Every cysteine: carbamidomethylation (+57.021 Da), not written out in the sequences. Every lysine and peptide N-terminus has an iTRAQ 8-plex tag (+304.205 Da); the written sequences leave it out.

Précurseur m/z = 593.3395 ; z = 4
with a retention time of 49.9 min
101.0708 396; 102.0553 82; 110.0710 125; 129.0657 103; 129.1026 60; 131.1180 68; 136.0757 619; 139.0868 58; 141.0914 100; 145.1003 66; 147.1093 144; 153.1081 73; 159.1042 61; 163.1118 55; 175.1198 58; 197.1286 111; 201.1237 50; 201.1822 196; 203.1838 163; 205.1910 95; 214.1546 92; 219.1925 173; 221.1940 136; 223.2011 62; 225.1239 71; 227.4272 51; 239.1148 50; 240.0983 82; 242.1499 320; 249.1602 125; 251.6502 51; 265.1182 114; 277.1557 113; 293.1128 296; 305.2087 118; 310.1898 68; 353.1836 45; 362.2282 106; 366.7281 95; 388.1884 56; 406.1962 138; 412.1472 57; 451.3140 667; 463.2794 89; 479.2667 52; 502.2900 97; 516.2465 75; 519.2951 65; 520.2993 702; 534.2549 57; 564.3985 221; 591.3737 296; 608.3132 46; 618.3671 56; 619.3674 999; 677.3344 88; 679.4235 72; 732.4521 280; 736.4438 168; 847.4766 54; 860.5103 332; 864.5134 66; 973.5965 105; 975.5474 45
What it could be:
#1 GTGVIQLYEIQQGDLK (secure, 99%)
Modifications: only the fixed ones; Theoretical neutral mass: 2369.3416 Da; Explained intensity: 67%; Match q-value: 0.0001; Protein: Dynein axonemal assembly factor 10 (DNAAF10, A0A452FQB8); Position in protein: 42-57; Taxon: Capra hircus; Observed mass: 2369.329 Da; Order not fixed by the main ion series: Y8-Q11
Ions assigned:
101.0708 396 <imm(Q)>; 102.0553 82 <imm(E)>; 110.0710 125 <?>; 129.0657 103 <?>; 129.1026 60 <?>; 131.1180 68 <?>; 136.0757 619 <imm(Y)>; 139.0868 58 <?>; 141.0914 100 <?>; 145.1003 66 <?>; 147.1093 144 <?>; 153.1081 73 <?>; 159.1042 61 <?>; 163.1118 55 <?>; 175.1198 58 <?>; 197.1286 111 <?>; 201.1237 50 <?>; 201.1822 196 <?>; 203.1838 163 <?>; 205.1910 95 <?>; 214.1546 92 <internal IQ-CO>; 219.1925 173 <?>; 221.1940 136 <?>; 223.2011 62 <?>; 225.1239 71 <?>; 227.4272 51 <?>; 239.1148 50 <?>; 240.0983 82 <?>; 242.1499 320 <internal IQ>; 249.1602 125 <?>; 251.6502 51 <?>; 265.1182 114 <internal YE-CO>; 277.1557 113 <?>; 293.1128 296 <internal YE>; 305.2087 118 <whole tag>; 310.1898 68 <?>; 353.1836 45 <?>; 362.2282 106 <b1>; 366.7281 95 <?>; 388.1884 56 <?>; 406.1962 138 <internal LYE>; 412.1472 57 <?>; 451.3140 667 <y1>; 463.2794 89 <b2>; 479.2667 52 <?>; 502.2900 97 <b3-H2O>; 516.2465 75 <?>; 519.2951 65 <?>; 520.2993 702 <b3>; 534.2549 57 <internal QLYE>; 564.3985 221 <y2>; 591.3737 296 <a4>; 608.3132 46 <?>; 618.3671 56 <?>; 619.3674 999 <b4>; 677.3344 88 <?>; 679.4235 72 <y3>; 732.4521 280 <b5>; 736.4438 168 <y4>; 847.4766 54 <y5-NH3>; 860.5103 332 <b6>; 864.5134 66 <y5>; 973.5965 105 <b7>; 975.5474 45 <y6-NH3>

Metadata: The biological material was derived from Capra hircus. Sample conditions: strain: Anhui white goat; material: ovary; itraq mix: prepubertal and pubertal ovaries. Proteolysis was carried out with trypsin. What were the spectra measured on? Q Exactive HF.